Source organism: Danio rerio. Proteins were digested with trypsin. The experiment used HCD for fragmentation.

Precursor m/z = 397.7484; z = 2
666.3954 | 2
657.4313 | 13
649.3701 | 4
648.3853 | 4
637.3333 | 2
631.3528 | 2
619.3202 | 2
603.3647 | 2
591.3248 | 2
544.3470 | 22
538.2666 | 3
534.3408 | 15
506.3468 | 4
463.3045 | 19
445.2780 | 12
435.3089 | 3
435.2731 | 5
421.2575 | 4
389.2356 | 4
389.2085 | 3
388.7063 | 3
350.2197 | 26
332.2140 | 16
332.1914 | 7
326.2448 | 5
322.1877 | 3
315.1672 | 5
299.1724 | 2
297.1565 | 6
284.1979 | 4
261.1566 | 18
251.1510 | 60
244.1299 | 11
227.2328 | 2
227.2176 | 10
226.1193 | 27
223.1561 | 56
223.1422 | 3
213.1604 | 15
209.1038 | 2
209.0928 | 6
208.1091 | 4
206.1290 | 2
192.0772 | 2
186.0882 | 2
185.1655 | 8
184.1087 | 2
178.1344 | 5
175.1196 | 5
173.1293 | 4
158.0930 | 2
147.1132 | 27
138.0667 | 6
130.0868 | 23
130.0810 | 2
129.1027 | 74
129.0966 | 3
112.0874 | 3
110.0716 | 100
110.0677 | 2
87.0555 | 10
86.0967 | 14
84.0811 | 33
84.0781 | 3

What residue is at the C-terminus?
K (lysine).

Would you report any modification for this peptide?
The answer is no.

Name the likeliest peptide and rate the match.
HLVLANK
How sure: 99%

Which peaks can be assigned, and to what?
ion	m/z
imm(K-NH3)	84.0811
imm(L/I)	86.0967
imm(N)	87.0555
imm(H)	110.0716
y1-H2O	129.1027
y1-NH3	130.0868
y1	147.1132
internal-AN-CO	158.0930
internal-LV-CO	185.1655
internal-AN	186.0882
internal-LV	213.1604
y4++	223.1422
a2	223.1561
y2-NH3	244.1299
b2	251.1510
y2	261.1566
internal-VLA	284.1979
internal-LAN	299.1724
y3-NH3	315.1672
internal-LVL	326.2448
y3	332.1914
b3	350.2197
p-NH3++	389.2356
a4	435.3089
y4	445.2780
b4	463.3045
a5	506.3468
b5	534.3408
y5	544.3470
b6-NH3	631.3528
b6	648.3853
y6	657.4313

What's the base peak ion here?
It is imm(H) at m/z 110.0716: the immonium ion of histidine.

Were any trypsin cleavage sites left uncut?
None were missed.

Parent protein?
Receptor-type tyrosine-protein phosphatase C isoform X1 (ptprc, A0AC58II58), residues 1013 to 1019.